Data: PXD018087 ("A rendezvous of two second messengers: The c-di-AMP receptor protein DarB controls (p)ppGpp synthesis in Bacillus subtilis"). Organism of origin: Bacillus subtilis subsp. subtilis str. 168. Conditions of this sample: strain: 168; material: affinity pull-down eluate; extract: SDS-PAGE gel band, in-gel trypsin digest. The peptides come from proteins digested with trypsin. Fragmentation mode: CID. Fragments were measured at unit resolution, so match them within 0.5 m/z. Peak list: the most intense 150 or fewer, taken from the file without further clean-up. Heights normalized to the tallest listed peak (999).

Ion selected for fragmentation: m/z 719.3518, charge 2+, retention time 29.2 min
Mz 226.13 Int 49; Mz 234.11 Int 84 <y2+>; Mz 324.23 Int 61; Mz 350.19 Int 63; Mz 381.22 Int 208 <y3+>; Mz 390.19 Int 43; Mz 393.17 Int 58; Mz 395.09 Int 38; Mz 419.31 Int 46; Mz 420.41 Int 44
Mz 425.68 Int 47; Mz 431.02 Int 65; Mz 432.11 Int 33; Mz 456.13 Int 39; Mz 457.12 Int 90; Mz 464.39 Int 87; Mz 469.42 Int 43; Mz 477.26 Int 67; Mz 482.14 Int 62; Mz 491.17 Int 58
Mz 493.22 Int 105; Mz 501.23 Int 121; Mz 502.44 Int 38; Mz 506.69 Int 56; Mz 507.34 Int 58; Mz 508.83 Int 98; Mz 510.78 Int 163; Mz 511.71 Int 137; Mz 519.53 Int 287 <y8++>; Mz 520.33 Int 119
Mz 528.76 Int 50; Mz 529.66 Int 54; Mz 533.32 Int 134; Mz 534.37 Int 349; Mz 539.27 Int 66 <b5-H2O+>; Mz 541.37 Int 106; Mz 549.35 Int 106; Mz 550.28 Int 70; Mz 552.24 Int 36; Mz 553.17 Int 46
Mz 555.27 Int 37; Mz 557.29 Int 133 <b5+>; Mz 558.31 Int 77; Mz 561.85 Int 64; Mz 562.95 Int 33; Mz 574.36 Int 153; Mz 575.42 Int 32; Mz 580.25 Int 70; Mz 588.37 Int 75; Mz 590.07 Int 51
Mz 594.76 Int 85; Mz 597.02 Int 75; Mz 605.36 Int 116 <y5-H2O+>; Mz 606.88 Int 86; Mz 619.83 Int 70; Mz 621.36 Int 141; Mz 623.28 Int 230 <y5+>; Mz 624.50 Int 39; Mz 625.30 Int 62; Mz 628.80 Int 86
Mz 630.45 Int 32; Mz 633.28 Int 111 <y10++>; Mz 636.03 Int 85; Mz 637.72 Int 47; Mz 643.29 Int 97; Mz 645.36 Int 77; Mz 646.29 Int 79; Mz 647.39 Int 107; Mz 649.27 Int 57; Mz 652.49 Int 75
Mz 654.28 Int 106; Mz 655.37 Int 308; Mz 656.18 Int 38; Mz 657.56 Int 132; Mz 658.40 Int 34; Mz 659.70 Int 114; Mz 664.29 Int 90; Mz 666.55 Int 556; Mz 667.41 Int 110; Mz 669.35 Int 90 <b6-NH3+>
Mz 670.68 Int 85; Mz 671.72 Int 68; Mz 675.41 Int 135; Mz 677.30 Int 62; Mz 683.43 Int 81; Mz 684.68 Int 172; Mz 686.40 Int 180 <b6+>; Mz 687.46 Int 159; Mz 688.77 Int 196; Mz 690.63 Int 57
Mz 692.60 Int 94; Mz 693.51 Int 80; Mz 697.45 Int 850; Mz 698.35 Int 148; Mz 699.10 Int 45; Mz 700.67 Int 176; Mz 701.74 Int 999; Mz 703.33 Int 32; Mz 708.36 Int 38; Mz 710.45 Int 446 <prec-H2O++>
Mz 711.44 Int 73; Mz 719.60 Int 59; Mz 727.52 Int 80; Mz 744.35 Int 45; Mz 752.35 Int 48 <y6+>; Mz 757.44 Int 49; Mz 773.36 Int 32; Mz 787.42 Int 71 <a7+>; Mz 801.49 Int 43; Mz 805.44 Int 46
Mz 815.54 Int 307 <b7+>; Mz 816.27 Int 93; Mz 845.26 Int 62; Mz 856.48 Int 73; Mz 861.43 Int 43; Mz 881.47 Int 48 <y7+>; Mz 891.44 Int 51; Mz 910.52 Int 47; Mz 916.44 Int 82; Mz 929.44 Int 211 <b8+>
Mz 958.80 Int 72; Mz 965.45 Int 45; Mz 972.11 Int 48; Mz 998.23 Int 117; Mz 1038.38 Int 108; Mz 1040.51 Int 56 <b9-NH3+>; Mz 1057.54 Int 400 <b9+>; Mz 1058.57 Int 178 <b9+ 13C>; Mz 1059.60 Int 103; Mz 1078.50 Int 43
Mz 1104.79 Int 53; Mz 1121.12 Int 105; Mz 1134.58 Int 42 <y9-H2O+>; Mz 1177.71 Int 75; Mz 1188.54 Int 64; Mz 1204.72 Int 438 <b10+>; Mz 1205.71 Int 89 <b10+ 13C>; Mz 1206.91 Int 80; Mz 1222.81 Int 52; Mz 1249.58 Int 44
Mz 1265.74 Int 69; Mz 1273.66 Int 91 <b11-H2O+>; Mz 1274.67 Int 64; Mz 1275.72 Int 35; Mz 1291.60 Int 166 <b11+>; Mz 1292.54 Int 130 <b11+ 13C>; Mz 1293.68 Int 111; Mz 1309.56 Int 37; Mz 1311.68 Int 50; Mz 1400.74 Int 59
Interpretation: TAIDREENQFSK
Confidence: 0.99
PTMs: none
Molecular formula: C60H96N18O23
Monoisotopic mass: 1436.6896 Da
Share of listed intensity explained: 26%
Cleavages seen: 9 of 11
Source protein: Type II restriction enzyme BsuMI component YdjA (ydjA, O34303)
Location: 247-258
Organism: Bacillus subtilis
Stretches of unproven order: T1-A2, I3-D4